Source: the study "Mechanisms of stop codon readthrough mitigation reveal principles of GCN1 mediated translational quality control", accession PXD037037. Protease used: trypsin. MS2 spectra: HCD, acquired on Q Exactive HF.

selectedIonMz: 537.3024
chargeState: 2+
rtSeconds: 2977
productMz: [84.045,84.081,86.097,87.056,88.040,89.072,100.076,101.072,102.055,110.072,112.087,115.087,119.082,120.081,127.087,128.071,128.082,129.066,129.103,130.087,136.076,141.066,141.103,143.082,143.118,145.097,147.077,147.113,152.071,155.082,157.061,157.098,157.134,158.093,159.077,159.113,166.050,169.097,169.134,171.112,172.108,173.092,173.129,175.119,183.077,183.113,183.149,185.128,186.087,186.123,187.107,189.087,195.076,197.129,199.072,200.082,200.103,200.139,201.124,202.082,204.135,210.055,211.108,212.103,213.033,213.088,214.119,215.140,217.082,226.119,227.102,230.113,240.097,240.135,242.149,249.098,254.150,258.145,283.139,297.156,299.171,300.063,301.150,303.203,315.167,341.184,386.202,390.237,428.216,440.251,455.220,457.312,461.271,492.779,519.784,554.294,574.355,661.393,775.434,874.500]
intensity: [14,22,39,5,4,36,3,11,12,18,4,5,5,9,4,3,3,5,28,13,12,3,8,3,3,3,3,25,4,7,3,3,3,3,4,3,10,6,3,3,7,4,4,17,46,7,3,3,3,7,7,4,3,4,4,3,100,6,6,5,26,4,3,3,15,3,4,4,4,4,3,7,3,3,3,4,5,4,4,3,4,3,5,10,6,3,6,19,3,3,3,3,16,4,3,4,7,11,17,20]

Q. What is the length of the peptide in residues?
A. 11 residues.

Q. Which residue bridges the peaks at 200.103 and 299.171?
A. With a residue mass of 99.068, valine (V) matches the gap of 99.068.

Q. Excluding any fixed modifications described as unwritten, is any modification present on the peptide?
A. No, none to report.

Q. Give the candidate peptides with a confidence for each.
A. AQVNSLASVGK (0.99)

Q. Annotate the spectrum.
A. {"y1": 147.113, "y2": 204.135, "y3": 303.203, "y4": 390.237, "y5": 461.271, "y6": 574.355, "y7": 661.393, "y8": 775.434, "y9": 874.500, "b2": 200.103, "b3": 299.171, "y1-H2O": 129.103, "y1-NH3": 130.087, "y2-H2O": 186.123, "y2-NH3": 187.107, "y10-H2O^2": 492.779, "b2-NH3": 183.077, "a2": 172.108, "int(AS-H2O)": 141.066, "int(VG)": 157.098, "int(LA-CO)": 157.134, "int(AS)": 159.077, "int(SL-CO)": 173.129, "int(SL-H2O)": 183.113, "int(LA)": 185.128, "int(SL)": 201.124, "int(NS)": 202.082, "int(VN)": 214.119, "int(ASV-H2O)": 240.135, "int(ASV)": 258.145, "int(VNS-H2O)": 283.139, "int(NSL-H2O)": 297.156, "int(VNS)": 301.150, "int(NSL)": 315.167, "int(NSLA)": 386.202, "immonium Q-NH3": 84.045, "immonium K-NH3": 84.081, "immonium L/I": 86.097, "immonium N": 87.056, "immonium Q": 101.072}

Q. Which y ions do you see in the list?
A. y1, y2, y3, y4, y5, y6, y7, y8 and y9.

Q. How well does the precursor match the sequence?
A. m/z (calc) = 537.3011; error = +2.4 ppm.